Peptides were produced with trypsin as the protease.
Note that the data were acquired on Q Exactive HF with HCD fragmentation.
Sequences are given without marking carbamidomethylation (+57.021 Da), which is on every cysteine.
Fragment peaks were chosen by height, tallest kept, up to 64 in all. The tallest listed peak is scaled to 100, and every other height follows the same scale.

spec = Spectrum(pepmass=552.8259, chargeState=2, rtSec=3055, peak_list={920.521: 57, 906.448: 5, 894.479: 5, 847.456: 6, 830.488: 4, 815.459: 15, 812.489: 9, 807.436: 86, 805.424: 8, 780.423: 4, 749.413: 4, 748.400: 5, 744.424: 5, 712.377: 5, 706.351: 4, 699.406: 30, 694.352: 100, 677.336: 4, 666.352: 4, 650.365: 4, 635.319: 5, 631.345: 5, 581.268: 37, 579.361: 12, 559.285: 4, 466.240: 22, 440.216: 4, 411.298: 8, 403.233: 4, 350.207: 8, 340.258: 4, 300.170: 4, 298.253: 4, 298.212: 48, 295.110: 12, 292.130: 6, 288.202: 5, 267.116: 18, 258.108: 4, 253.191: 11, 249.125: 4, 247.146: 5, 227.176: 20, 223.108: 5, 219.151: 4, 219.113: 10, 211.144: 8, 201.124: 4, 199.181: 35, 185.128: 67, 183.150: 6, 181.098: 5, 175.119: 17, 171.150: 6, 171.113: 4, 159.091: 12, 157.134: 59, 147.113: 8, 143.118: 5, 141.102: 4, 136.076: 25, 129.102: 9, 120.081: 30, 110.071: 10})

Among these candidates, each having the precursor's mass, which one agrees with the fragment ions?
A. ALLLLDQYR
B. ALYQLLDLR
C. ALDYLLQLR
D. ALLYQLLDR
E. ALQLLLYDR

Choose A, ALLLLDQYR. Ion types: b and y; matched: 9 for A, 5 for B, 4 for C, 6 for D and 3 for E.

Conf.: 0.99
Peak identities:
| m/z | ion |
|---|---|
| 694.352 | y5 |
| 807.436 | y6 |
| 185.128 | b2 |
| 157.134 | a2 |
| 920.521 | y7 |
| 298.212 | b3 |
| 581.268 | y4 |
| 199.181 | internal LL-28 |
| 136.076 | Imm-Y |
| 466.240 | y3 |
| 227.176 | internal LL |
| 175.119 | y1 |
| 411.298 | b4 |
| 292.130 | internal QY |
| 340.258 | internal LLL |